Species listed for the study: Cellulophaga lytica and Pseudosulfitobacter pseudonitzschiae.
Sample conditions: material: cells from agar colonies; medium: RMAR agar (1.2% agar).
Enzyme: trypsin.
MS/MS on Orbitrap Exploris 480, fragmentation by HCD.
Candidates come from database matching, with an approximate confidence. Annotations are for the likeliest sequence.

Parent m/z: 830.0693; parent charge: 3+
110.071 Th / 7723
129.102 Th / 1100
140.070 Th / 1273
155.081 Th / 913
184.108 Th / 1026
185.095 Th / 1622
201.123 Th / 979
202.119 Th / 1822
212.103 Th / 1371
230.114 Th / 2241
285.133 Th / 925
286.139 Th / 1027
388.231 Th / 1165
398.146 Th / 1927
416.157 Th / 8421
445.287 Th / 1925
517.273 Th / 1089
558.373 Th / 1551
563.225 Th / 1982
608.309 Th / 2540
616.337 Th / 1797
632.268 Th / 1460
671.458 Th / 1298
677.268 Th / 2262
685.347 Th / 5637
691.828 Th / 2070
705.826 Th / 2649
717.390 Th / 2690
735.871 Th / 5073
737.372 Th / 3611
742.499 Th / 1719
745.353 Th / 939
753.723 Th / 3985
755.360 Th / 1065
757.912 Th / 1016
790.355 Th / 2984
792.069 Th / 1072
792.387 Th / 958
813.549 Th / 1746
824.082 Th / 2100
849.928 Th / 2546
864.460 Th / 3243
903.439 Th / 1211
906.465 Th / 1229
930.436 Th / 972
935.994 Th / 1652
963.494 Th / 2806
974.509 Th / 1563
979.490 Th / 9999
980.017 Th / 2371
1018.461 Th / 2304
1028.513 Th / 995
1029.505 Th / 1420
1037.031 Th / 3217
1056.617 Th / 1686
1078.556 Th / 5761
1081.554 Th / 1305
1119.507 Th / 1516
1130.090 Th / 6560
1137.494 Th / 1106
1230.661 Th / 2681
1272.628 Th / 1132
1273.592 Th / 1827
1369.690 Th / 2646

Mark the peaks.
H immonium (110.071); internal-PG (155.081); internal-TV (201.123); internal-HF (285.133); y3 (388.231); b3-18 (398.146); b3 (416.157); y4 (517.273); b4 (563.225); y10^2 (608.309); y5 (616.337); b5 (677.268); y12^2 (685.347); b12^2 (705.826); y6 (717.390); y13^2 (735.871); y19^3 (737.372); b13^2 (755.360); b6 (790.355); y15^2 (849.928); y7 (864.460); b7 (903.439); y16^2 (906.465); y17^2 (963.494); y8 (979.490); b8 (1018.461); y18-17^2 (1028.513); y18^2 (1037.031); y9 (1078.556); b9 (1119.507); y11 (1272.628); b11 (1273.592); y12 (1369.690)

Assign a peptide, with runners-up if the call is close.
DYHFNIIDTPGHVDFTVEVNR (confident, 99%)